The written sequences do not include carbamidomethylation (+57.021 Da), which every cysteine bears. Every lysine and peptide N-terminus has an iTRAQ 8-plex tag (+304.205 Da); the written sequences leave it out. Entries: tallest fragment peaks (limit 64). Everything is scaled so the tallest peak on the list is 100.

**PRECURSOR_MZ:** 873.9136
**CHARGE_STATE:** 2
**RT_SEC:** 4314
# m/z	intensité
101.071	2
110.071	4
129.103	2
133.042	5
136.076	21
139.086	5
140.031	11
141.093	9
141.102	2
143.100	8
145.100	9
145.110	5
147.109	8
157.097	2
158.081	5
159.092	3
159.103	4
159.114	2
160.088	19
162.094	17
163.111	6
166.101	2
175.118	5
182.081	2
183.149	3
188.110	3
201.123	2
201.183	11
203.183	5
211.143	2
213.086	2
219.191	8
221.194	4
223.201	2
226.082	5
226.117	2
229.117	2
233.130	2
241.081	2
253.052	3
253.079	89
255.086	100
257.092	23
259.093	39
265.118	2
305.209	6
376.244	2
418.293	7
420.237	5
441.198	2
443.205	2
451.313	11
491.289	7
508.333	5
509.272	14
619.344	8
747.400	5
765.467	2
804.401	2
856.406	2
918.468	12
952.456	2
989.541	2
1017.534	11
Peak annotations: 491.289 (b1 +W); 619.344 (b2 +Q); 747.400 (b3 +Q); 918.468 (b5 +GN); 1017.534 (b6 +V); 989.541 (a6); 101.071 (immonium Q); 133.042 (immonium C(cam)); 159.092 (immonium W); 305.209 (tag ion)
Rank 1: WQQGNVFSCSVM
Estimated confidence: 0.65
Neutral mass: 1745.813 Da

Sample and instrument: Origin (species): Homo sapiens. Conditions of this sample: material: uterosacral ligament connective tissue. Proteins were proteolysed with trypsin. The instrument in this experiment was Q Exactive.